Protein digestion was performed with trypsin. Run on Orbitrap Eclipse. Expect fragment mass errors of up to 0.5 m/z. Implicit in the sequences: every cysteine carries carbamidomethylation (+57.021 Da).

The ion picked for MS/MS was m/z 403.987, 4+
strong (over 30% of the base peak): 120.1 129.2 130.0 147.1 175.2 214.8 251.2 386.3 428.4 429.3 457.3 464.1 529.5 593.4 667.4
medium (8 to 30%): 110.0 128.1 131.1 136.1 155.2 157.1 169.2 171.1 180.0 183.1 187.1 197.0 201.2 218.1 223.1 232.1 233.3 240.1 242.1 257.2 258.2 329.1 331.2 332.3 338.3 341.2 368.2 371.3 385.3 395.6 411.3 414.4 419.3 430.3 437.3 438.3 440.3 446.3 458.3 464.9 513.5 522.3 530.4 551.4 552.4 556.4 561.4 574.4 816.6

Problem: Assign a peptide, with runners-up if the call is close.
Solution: KQEAVIQELKEVAK 0.99

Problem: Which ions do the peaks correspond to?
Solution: y1 = 147.1; y2 = 218.1; y4 = 446.3; y5 = 574.4; y7 = 816.6; y9^2+ = 529.5; b2 = 257.2; b3 = 386.3; b4 = 457.3; b5 = 556.4; b8^2+ = 464.1; y2-NH3 = 201.2; b2-NH3 = 240.1; b3-H2O = 368.2; b2^2+ or y1-H2O = 129.2; b4 isotope = 458.3